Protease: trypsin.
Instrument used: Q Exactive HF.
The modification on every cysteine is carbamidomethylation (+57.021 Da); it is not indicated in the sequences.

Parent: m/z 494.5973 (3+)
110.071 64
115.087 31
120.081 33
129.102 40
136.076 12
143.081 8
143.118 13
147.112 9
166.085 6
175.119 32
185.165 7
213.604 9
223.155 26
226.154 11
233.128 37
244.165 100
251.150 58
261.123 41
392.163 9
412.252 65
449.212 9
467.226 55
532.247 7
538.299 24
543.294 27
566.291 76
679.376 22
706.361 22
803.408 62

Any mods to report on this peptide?
No, nothing to report.

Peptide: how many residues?
Residues: 13.

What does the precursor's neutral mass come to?
Subtract 1.00728 from the m/z and multiply the result by 3: 1480.770 Da.

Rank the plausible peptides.
HLTDVLPYMPAPK (99%)

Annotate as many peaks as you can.
immonium H 110.071, y1-H2O 129.102, immonium Y 136.076, y1 147.112, a2 223.155, y2-H2O 226.154, int. PY-CO 233.128, y2 244.165, b2 251.150, int. PY 261.123, int. PYM 392.163, y4 412.252, b4-H2O 449.212, b4 467.226, a5 538.299, y5 543.294, b5 566.291, b6 679.376, y6 706.361, y7 803.408

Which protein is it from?
NAD(P)-dependent oxidoreductase (MTE01_12750, A0A4Y3QMF8, Microbacterium testaceum), residues 194 to 206; number of other genes with the same peptide: 6.

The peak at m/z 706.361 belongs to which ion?
m/z 706.361 is y6: the last 6 residues (YMPAPK), charge 1+.

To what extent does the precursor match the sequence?
A theoretical m/z of 494.5989 puts the error at -3.2 ppm.